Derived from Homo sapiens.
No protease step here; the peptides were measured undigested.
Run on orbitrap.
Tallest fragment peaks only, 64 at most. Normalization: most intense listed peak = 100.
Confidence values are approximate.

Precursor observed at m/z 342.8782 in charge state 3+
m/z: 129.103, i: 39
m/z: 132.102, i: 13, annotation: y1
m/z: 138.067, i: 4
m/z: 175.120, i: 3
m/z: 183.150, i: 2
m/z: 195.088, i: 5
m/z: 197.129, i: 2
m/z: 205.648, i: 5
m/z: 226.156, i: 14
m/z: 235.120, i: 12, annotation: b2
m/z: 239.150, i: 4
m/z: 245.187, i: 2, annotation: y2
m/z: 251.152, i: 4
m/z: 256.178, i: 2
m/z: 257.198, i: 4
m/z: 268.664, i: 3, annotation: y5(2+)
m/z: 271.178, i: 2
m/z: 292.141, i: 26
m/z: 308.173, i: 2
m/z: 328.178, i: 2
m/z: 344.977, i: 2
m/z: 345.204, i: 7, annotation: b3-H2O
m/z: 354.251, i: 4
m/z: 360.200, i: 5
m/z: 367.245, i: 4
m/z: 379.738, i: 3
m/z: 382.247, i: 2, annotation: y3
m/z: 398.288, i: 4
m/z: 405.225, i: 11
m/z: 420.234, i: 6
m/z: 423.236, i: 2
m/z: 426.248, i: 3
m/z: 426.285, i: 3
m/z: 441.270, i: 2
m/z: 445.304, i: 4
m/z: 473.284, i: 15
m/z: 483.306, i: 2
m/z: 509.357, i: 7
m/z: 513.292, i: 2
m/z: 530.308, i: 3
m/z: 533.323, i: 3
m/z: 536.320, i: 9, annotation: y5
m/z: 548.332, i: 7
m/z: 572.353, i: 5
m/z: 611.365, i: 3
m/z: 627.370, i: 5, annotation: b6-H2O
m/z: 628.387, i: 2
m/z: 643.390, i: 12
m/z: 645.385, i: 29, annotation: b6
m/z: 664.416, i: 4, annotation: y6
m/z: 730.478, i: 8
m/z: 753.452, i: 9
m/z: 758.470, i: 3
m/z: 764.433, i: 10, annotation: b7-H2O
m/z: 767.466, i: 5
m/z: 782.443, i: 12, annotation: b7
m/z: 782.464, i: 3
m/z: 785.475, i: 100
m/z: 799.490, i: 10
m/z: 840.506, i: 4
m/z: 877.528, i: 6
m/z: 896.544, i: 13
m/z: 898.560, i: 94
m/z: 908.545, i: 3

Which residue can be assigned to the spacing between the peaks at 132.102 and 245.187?
The observed gap, 113.085, agrees with the residue mass of leucine or isoleucine (L/I), 113.084.

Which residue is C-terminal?
L/I, that is, leucine or isoleucine.

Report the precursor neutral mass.
By the relation M = (m/z − 1.00728) × 3, M is 1025.613 Da.

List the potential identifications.
HPKKPGHIL (confidence 0.99)

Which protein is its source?
Guanylate-binding protein 1 (GBP1, P32455), residues 85 to 93.